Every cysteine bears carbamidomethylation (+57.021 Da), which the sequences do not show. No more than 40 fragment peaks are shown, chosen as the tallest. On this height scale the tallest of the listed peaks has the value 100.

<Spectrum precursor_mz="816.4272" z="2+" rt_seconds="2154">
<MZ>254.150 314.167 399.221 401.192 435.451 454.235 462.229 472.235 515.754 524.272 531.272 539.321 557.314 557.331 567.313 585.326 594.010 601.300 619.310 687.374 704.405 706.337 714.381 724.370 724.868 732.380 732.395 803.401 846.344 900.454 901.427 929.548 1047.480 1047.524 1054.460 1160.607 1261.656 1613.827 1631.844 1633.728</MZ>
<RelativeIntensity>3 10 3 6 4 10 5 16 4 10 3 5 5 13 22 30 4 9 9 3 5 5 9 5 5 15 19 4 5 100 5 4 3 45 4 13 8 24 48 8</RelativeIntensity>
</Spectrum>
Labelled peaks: y4 at 462.229, y7 +VNQ at 803.401, y8 +P at 900.454, y9 +F at 1047.524, y10 +L at 1160.607, y11 +T at 1261.656, y13 2+ +EG at 724.370, b3 +LAE at 314.167, b5 +GT at 472.235, b6 +L at 585.326, b7 +F at 732.395, y9-NH3 2+ at 515.754, b5-H2O at 454.235, b6-H2O at 567.313, b7-H2O at 714.381, a6 at 557.331, prec at 1631.844, y13 2+ isotope at 724.868
Leading candidate: LAEGTLFPVNQTADR (near certain)
Modified residues: none | Elemental formula: C71H114N20O24 | Error: +5.1 ppm | Explained intensity: 72% | Cleavages seen: 8 of 14 | Measured neutral mass: 1630.840 Da

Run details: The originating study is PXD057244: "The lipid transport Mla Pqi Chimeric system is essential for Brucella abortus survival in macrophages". organism=Brucella abortus. Conditions of this sample: material: cell lysate; extract: Strep-tag affinity pull-down of MpcA (MagStrep XT beads). Proteolytic enzyme: trypsin. The mass spectrometer was timsTOF Pro.